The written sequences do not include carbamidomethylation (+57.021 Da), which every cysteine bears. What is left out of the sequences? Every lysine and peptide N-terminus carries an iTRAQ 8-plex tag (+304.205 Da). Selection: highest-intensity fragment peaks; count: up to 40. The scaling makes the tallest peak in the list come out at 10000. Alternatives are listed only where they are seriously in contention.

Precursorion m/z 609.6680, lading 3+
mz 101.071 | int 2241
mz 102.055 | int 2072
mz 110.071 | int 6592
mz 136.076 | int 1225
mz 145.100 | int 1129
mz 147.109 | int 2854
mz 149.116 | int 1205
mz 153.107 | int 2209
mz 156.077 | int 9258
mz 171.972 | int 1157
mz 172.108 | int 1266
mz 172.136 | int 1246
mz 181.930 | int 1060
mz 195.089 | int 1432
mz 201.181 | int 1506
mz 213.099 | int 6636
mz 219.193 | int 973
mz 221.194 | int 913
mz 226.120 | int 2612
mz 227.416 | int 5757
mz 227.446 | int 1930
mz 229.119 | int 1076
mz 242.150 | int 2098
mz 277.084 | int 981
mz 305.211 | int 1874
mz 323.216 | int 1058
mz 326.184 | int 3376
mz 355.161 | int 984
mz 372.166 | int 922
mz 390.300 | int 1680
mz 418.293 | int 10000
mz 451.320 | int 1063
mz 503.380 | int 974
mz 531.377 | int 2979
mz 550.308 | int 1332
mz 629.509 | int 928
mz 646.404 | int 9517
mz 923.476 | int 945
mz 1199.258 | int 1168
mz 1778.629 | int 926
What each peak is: 101.071: imm. Q, 102.055: imm. E, 110.071: imm. H, 156.077: y(1), 195.089: y(2)-H2O, 213.099: y(2), 226.120: int PQ, 229.119: int LD, 242.150: int LQ, 277.084: int EM[+15.9949], 305.211: cleaved tag, 326.184: y(3), 355.161: int PQE, 390.300: a(1), 418.293: b(1), 503.380: a(2), 531.377: b(2), 550.308: y(5)-NH3, 646.404: b(3)
Leading candidate: LLDPQEM[+15.9949]LQLLGH - 98%
Modifications: oxidation on M7
Formula: C74[13C]7H135N20[15N]O24S
Precursor error: -5.1 ppm
Backbone bonds with an ion: 6 of 12
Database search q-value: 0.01
Precursor neutral mass: 1825.982 Da
Order taken from the database: P4-L10

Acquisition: Organism of origin: Capra hircus. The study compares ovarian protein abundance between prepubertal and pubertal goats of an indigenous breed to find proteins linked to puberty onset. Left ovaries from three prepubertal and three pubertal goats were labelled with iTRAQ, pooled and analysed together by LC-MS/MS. The sample: strain: Anhui white goat; material: ovary; itraq mix: prepubertal and pubertal ovaries. Digestion was done with trypsin. Acquisition instrument: Q Exactive HF.